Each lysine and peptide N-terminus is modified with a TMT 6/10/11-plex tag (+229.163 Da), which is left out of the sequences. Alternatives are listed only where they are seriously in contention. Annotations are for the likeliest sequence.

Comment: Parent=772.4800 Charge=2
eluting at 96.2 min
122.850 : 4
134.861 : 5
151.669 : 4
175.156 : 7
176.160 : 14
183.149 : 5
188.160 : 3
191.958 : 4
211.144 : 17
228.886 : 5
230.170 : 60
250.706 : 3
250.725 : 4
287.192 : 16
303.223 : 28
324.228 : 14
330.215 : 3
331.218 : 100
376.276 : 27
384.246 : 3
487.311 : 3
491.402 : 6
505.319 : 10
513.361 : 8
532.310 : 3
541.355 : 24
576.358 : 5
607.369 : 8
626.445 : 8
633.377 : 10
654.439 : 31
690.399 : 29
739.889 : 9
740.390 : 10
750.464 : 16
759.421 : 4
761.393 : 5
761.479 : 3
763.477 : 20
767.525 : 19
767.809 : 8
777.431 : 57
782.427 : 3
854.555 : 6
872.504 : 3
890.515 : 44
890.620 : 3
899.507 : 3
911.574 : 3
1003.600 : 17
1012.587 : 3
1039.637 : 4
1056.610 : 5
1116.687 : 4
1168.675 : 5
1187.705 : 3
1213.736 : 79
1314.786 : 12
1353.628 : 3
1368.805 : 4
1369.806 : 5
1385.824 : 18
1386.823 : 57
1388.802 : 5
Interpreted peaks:
- 331.218: b1
- 1213.736: y10
- 230.170: intact tag
- 777.431: y6
- 890.515: y7
- 654.439: b4
- 690.399: y5
- 303.223: a1
- 376.276: y1
- 541.355: b3
- 763.477: parent-H2O++
- 767.525: b5
- 1003.600: y8
- 211.144: internal PL
- 324.228: internal PLI
- 505.319: y2
- 633.377: y4
- 626.445: a4
- 607.369: y10++
- 513.361: a3
- 854.555: b6
- 183.149: internal PL-CO
- 576.358: y3
- 1168.675: b10
- 759.421: y6-H2O
- 1116.687: y9
- 1039.637: b9
- 487.311: y2-H2O
- 872.504: y7-H2O
- 911.574: b7
Proposed peptides:
- TPLIISGGAEK (0.99)
Mods: only the fixed ones
Formula: C64[13C]8H124N14[15N]2O20
Monoisotopic mass: 1542.9387 Da
Precursor mass error: +4.4 ppm
Cleavages seen: 10 of 10
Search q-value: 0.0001
Protein match: Protein translocase subunit SecA (secA, A0AAP8J252)
Protein's organism: Lacticaseibacillus rhamnosus
Observed mass: 1542.945 Da

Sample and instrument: Sample from Lacticaseibacillus rhamnosus. Vesicles lysed in 8 M urea, reduced with DTT, alkylated with iodoacetamide, trypsin digested, C18 desalted, TMT 6-plex labelled and pooled; nano-LC on PepMap C18 50 cm, 180 min gradient, Orbitrap Exploris 480. Peptides were produced with trypsin as the protease. Fragmented by HCD.